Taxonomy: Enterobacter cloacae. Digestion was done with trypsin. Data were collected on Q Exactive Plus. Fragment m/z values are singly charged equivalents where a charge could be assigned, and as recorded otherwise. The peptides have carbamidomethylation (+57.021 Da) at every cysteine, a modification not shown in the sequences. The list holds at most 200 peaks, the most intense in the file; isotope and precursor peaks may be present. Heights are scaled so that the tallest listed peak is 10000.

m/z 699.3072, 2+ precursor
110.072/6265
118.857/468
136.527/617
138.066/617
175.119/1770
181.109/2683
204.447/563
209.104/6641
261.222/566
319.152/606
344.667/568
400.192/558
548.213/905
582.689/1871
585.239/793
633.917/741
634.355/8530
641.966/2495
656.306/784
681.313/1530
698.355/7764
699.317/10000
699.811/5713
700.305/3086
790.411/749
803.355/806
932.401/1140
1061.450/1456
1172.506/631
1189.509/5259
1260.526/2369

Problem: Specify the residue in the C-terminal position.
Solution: Arginine, written R.

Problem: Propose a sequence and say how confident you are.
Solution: HAQEEMTHMQR 99%

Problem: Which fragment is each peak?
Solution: imm(H) (110.07) | y1 (175.12) | a2 (181.11) | b2 (209.10) | b3-H2O (319.15) | b9^2 (548.21) | y6 (803.36) | y7 (932.40) | y8 (1061.45) | y9 (1189.51) | y10 (1260.53)

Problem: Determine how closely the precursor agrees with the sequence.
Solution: Computed m/z 699.3061, giving +1.6 ppm error.

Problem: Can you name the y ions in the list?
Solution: y1, y6, y7, y8, y9 and y10.

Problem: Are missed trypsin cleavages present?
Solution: Zero.